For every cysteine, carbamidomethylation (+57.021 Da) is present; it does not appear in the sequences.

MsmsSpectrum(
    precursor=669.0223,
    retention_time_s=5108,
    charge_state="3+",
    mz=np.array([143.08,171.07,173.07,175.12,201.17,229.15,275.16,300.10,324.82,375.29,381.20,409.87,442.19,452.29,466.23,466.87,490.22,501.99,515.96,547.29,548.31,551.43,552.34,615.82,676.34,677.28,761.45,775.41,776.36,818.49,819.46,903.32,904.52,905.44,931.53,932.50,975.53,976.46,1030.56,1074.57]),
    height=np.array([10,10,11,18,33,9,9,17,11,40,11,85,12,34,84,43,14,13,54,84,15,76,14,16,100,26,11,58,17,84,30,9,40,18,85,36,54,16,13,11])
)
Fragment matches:
175.12,y1
375.29,y3
490.22,y4
547.29,y5
676.34,y6
775.41,y7
904.52,y8
975.53,y9
1074.57,y10
275.16,b2
324.82,b5^2
761.45,b6
381.20,b6^2
818.49,b7
409.87,b7^2
931.53,b8
466.23,b8^2
1030.56,b9
515.96,b9^2
615.82,b11^2
551.43,b10^2 or b4
548.31,y5 iso1
677.28,y6 iso1
776.36,y7 iso1
819.46,b7 iso1
905.44,y8 iso1
932.50,b8 iso1
976.46,y9 iso1
Interpretation: HHYLPLGLVAEVEGDTVR - 99%
Mods: none
Formula: C90H141N25O27
Precursor error: +1.1 ppm
Cleavages seen: 13 of 17
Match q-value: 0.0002

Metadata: Organisms in this study: Rhizobium sp. Leaf68 and Sphingomonas sp. Leaf257. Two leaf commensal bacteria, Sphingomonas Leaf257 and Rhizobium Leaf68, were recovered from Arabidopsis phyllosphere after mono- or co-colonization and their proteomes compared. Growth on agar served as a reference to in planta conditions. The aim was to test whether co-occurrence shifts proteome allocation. Digestion protease: trypsin. MS/MS on Orbitrap Fusion, fragmentation by HCD. Fragments were measured at unit resolution, so match them within 0.5 m/z.